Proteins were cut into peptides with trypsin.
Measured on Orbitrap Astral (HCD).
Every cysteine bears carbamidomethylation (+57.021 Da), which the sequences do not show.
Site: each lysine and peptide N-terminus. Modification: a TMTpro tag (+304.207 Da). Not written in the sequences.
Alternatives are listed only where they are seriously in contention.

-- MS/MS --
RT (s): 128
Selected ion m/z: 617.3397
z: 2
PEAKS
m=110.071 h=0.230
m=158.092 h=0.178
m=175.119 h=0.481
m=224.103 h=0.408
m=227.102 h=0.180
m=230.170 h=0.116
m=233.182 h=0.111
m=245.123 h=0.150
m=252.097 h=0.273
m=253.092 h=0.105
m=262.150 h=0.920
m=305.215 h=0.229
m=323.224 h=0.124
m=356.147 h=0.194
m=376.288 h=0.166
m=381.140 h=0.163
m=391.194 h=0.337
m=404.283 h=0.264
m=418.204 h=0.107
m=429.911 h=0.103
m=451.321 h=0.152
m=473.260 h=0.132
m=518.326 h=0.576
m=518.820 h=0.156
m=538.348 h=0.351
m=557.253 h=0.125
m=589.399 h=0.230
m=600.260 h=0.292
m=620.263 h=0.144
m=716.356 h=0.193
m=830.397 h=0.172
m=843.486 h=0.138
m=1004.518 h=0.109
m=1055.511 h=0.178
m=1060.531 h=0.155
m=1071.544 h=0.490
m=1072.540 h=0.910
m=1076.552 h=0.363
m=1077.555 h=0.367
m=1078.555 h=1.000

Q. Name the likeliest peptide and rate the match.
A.
1. VNVPEESR (prob. 0.99)

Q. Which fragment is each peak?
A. [(158.092, "y1-NH3"), (175.119, "y1"), (245.123, "y2-NH3"), (262.150, "y2"), (305.215, "tag ion"), (356.147, "int PEE"), (376.288, "a1"), (391.194, "y3"), (404.283, "b1"), (518.326, "b2"), (589.399, "a3"), (600.260, "y5-NH3"), (716.356, "y6"), (830.397, "y7"), (843.486, "b5")]

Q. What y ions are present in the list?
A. y1, y2, y3, y6 and y7.